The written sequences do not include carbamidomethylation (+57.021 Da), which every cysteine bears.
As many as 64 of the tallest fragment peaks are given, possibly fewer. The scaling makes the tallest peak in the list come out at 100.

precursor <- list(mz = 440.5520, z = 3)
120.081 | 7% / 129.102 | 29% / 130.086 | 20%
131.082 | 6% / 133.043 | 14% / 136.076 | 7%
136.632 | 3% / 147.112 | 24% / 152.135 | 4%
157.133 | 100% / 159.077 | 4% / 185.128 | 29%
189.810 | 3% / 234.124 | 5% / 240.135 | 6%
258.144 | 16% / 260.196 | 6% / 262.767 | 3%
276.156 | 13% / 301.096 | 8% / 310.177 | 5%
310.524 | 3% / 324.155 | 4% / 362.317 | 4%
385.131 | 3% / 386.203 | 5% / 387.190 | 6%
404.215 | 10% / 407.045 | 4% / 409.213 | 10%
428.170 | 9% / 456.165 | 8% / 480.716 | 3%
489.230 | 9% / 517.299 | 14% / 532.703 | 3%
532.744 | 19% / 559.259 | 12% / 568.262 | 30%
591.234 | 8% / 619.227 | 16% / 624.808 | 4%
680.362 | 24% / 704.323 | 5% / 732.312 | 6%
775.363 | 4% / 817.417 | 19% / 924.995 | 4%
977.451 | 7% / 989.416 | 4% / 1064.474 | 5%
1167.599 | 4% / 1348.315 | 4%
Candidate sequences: {"ALASCHYIQEK": "almost certain, 99%"}
Mods: only the fixed ones | Chemical formula: C57H90N16O18S | Error: +0.2 ppm | Explained intensity: 78% | Bonds covered: 10 of 10 | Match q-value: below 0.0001 | Protein's organism: Trichoplusia ni | Measured neutral mass: 1318.634 Da | Stretches of unproven order: none
Annotation: {"129.102": "y1-H2O", "130.086": "y1-NH3", "131.082": "internal-AS-CO", "133.043": "Imm-C(cam)", "136.076": "Imm-Y", "147.112": "y1", "157.133": "a2", "159.077": "internal-AS", "185.128": "b2", "258.144": "y2-H2O", "276.156": "y2", "385.131": "internal-SCH", "386.203": "y3-H2O", "387.190": "y3-NH3", "404.215": "y3", "409.213": "y6²⁺", "456.165": "internal-ASCH", "480.716": "y7-NH3²⁺", "489.230": "y7²⁺", "517.299": "y4", "532.744": "y8²⁺", "559.259": "y9-H2O²⁺", "568.262": "y9²⁺", "624.808": "y10²⁺", "680.362": "y5", "817.417": "y6", "977.451": "y7", "1064.474": "y8"}

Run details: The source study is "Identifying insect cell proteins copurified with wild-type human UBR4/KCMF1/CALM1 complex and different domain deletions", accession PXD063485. organism=Trichoplusia ni. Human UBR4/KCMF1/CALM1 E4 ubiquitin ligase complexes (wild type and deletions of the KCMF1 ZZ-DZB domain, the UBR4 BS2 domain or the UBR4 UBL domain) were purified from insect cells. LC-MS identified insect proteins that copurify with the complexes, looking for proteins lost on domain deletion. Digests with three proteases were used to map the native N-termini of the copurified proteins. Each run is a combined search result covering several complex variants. Recorded for this sample: strain: High Five cells; material: purified recombinant human UBR4/KCMF1/CALM1 complex with copurified insect proteins; extract: HisTrap affinity and size-exclusion purification. The sample was digested using trypsin. MS2 spectra: HCD, acquired on Orbitrap Exploris 480.